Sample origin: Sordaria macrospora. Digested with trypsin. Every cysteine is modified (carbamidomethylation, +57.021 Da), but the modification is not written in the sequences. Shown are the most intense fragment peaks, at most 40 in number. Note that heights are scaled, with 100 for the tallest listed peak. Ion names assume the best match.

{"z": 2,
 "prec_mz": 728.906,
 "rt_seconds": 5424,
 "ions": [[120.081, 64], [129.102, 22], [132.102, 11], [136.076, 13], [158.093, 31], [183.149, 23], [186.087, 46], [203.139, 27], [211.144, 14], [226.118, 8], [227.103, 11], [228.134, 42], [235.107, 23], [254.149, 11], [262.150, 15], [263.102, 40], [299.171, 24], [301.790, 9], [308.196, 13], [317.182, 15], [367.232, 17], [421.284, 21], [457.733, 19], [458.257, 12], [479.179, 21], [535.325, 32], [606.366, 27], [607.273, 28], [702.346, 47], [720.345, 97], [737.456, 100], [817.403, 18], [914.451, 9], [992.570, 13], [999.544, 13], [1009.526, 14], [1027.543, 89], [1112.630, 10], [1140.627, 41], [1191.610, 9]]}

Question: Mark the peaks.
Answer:
  132.102 y(1)
  203.139 y(2)
  317.182 y(3)
  737.456 y(7)
  263.102 b(2)
  479.179 b(4)
  607.273 b(5)
  720.345 b(6)
  817.403 b(7)
  914.451 b(8)
  457.733 b(8)++
  1027.543 b(9)
  1140.627 b(10)
  299.171 y(3)-H2O
  702.346 b(6)-H2O
  1009.526 b(9)-H2O
  235.107 a(2)
  999.544 a(9)
  1112.630 a(10)
  158.093 NA-CO internal
  183.149 LP-CO internal
  186.087 NA internal
  211.144 LP internal
  228.134 LN internal
  308.196 LPP internal
  458.257 TDKL internal
  535.325 PPILN internal
  120.081 F immonium

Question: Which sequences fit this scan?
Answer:
* FDTDKLPPILNAL (prob. 99%)